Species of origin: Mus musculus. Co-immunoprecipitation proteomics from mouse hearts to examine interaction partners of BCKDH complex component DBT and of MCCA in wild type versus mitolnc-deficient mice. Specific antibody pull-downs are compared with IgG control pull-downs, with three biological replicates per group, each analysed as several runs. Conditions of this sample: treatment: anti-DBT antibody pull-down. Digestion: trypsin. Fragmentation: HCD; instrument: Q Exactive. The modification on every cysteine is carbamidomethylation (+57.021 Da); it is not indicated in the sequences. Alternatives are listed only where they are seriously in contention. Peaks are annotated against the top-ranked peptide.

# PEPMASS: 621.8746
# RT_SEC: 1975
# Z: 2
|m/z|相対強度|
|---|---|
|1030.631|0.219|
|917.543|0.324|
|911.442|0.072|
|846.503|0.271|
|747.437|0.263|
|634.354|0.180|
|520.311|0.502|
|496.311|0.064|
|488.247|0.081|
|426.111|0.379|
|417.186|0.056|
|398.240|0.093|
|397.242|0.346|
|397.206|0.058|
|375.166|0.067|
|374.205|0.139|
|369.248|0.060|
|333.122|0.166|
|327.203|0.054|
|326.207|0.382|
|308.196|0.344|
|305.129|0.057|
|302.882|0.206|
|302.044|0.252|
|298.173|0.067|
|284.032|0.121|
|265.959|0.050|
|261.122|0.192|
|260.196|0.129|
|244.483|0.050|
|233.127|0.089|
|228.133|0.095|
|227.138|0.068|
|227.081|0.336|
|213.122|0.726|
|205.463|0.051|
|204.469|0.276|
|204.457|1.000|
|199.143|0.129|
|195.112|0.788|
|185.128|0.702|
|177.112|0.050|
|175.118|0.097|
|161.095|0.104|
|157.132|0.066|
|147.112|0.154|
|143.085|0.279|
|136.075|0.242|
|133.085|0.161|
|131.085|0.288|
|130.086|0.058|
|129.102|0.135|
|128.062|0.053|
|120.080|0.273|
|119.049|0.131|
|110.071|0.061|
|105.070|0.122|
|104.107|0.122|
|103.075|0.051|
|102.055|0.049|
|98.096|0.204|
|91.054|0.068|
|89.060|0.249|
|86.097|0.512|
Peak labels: {"y_1 +K": 147.112, "y_2 +I": 260.196, "y_4 +PY": 520.311, "y_5 +N": 634.354, "y_6 +L": 747.437, "y_7 +V": 846.503, "y_8 +A": 917.543, "y_9 +L": 1030.631, "b_2 +[+26.0157]-VS": 213.122, "b_3 +L": 326.207, "b_4 +A": 397.242, "b_5 +V": 496.311, "y_1-H2O": 129.102, "y_1-NH3": 130.086, "b_2-H2O": 195.112, "b_3-H2O": 308.196, "a_1": 98.096, "a_2": 185.128, "a_4": 369.248, "internal-LN": 228.133, "internal-PY-CO": 233.127, "internal-PY": 261.122, "internal-VLN": 327.203, "internal-PYI": 374.205, "internal-NPY": 375.166, "internal-AVLN": 398.240, "internal-LNPY": 488.247, "L/I immonium": 86.097, "Y immonium": 136.075}
Proposed peptide: [+26.0157]-VSLAVLNPYIK
Est. probability: 90%
Mods: an acetaldehyde adduct on the N-terminus; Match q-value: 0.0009; Source protein: ATP synthase peripheral stalk subunit OSCP, mitochondrial (Atp5po, Q9DB20); Residues: 74-84; Neutral mass: 1241.735 Da; Order not shown by the fragments: V1-S2, P8-Y9